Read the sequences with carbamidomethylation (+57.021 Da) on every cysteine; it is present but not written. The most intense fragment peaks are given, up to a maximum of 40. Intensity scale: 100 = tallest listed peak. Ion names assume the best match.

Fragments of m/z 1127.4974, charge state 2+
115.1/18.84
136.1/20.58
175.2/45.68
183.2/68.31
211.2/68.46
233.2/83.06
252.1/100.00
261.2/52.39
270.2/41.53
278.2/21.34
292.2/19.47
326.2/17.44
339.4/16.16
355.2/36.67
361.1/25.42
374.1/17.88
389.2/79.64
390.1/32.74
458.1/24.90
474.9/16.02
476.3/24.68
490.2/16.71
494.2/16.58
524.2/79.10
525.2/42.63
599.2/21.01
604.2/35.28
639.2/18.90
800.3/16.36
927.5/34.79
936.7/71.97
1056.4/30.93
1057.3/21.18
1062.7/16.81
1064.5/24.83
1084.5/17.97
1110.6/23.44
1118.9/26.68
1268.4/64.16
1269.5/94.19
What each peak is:
175.2: y1
524.2: y3
639.2: y4
927.5: y6
1056.4: y7
1268.4: y9
936.7: y14++
270.2: b3
252.1: b3-H2O
355.2: a4
136.1: imm Y
1057.3: y7 iso1
What it could be: {"ATPLPYQSQPDEQCDWYR": "strong"}
Chemical formula: C99H140N26O33S; Monoisotopic mass: 2252.9797 Da; Mass error: +0.3 ppm; Intensity explained: 38%; Cleavages seen: 8 of 17; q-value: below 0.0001; Residues the ladder does not order: A1-P3, P5-Q9, P10-D11, Q13-C14, W16-Y17

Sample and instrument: Species of origin: Salmonella phage SPN3US. Conditions of this sample: material: cells; medium: M9CA medium with glucose. The protein sample was treated with trypsin for digestion. Instrument | Orbitrap Fusion Lumos. Fragment masses are of low resolution, good to about 0.5 m/z.